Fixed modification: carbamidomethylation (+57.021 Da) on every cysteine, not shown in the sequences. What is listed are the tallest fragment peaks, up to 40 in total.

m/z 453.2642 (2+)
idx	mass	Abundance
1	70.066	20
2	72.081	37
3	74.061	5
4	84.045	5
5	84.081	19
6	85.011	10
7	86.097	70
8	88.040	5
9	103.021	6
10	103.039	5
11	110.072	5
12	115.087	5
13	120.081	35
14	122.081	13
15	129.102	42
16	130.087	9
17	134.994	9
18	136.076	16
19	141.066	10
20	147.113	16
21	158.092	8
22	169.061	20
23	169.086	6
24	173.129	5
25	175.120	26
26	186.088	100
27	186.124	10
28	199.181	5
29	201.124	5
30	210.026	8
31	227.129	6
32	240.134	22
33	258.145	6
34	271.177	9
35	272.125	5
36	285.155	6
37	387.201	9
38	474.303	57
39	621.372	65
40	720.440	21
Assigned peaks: 175.12: y1+ +R | 474.30: y4+ +SVL | 621.37: y5+ +F | 720.44: y6+ +V | 186.09: b2+ +AN | 285.16: b3+ +V | 271.18: y2-NH3+ | 169.06: b2-NH3+ | 158.09: a2+ | 72.08: immonium V | 86.10: immonium L/I | 120.08: immonium F
Likeliest peptide: ANVFSVLR 0.98
Modified residues: none | Molecular formula: C41H68N12O11 | Theoretical neutral mass: 904.5131 Da | Share of listed intensity explained: 61% | Cleavages seen: 4 of 7 | Source protein: Myosin-2 (MYO2, P19524) | Position in protein: 850-857 | Taxon: Saccharomyces cerevisiae

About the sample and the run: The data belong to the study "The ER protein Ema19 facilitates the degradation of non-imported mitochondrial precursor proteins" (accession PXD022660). Organisms in this study: Chlamydomonas reinhardtii and Saccharomyces cerevisiae. The sample: material: cell lysate; medium: full medium with 2% glucose; extract: GFP-Trap co-immunoprecipitation, on-bead tryptic digest. Digest: trypsin. Spectra from Q Exactive HF. Note that fragments of known charge are reported as if singly charged.